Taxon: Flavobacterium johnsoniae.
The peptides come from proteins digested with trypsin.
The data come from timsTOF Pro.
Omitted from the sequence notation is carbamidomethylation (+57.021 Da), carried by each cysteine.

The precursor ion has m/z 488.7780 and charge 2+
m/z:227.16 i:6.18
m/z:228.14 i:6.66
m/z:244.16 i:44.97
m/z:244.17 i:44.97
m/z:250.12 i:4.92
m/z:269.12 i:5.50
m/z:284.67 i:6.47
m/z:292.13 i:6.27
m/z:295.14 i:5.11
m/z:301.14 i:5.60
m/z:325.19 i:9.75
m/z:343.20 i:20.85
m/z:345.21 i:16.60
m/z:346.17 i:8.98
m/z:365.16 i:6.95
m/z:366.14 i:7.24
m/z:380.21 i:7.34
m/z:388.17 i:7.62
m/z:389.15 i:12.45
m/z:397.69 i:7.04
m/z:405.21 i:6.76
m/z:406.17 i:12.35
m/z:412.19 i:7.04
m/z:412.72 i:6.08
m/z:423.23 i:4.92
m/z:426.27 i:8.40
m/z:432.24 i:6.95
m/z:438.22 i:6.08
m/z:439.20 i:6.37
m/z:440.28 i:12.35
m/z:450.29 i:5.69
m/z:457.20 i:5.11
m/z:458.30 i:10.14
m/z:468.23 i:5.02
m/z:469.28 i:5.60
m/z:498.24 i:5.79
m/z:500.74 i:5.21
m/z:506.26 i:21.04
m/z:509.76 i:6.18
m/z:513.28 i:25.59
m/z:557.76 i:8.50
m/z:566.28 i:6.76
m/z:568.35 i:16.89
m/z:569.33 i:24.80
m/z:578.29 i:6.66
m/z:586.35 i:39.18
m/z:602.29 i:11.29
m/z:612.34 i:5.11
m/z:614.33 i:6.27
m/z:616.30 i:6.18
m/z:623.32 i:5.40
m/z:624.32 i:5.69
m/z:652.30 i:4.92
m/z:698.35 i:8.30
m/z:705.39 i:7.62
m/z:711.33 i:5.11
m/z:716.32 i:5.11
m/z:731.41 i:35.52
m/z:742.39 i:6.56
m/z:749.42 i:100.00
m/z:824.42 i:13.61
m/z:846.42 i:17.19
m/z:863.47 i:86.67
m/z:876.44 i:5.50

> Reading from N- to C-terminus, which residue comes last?
K, that is, lysine.

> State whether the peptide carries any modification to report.
The answer is no.

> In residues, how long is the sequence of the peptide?
Length: 8 residues.

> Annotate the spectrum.
244.17  y2
345.21  y3
458.30  y4
586.35  y5
749.42  y6
863.47  y7
432.24  y7^2+
228.14  b2
440.28  y4-H2O
568.35  y5-H2O
569.33  y5-NH3
284.67  y5-H2O^2+
731.41  y6-H2O
846.42  y7-NH3
423.23  y7-H2O^2+
614.33  b5-H2O
325.19  int(QLT-H2O)
343.20  int(QLT)
405.21  int(YQL)
506.26  int(YQLT)

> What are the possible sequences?
LNYQLTPK (99%)

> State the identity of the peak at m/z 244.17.
mz=244.17; ion=y2; description=the last 2 residues (PK), charge 1+

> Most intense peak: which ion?
The peak at m/z 749.42 is y6: the last 6 residues (YQLTPK), charge 1+.